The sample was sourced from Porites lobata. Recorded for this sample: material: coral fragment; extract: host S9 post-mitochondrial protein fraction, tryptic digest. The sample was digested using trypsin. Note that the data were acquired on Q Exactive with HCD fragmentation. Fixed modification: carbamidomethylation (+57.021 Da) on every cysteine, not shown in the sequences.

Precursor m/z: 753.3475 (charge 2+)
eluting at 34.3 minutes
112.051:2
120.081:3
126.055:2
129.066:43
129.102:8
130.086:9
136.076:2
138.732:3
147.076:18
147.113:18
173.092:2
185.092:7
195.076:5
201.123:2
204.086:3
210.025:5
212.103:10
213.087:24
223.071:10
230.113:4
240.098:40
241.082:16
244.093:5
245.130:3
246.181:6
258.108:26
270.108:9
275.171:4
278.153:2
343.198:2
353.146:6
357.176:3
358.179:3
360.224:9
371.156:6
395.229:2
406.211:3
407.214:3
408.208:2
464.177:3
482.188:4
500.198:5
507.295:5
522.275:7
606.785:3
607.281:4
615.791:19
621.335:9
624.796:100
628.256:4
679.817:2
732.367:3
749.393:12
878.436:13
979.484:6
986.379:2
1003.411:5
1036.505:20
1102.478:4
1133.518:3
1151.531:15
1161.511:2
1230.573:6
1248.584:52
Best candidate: EQPDGTEQNFNVK (prob. 99%)
Modifications: none
Elemental formula: C63H96N18O25
Mass error: +0.7 ppm
Matched intensity: 72%
Bonds covered: 11 of 12
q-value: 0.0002
Species: Porites lobata
Precursor neutral mass: 1504.680 Da
Stretches of unproven order: E1-Q2
Peak annotations:
147.113 → y1
246.181 → y2
360.224 → y3
507.295 → y4
621.335 → y5
749.393 → y6
878.436 → y7
979.484 → y8
1036.505 → y9
1151.531 → y10
1248.584 → y11
624.796 → y11 2+
258.108 → b2
628.256 → b6
129.102 → y1-H2O
130.086 → y1-NH3
343.198 → y3-NH3
732.367 → y6-NH3
1133.518 → y10-H2O
1230.573 → y11-H2O
615.791 → y11-H2O 2+
679.817 → y12-H2O 2+
240.098 → b2-H2O
241.082 → b2-NH3
230.113 → a2
185.092 → internal-PD-CO
213.087 → internal-PD
270.108 → internal-PDG
371.156 → internal-PDGT
500.198 → internal-PDGTE
120.081 → imm(F)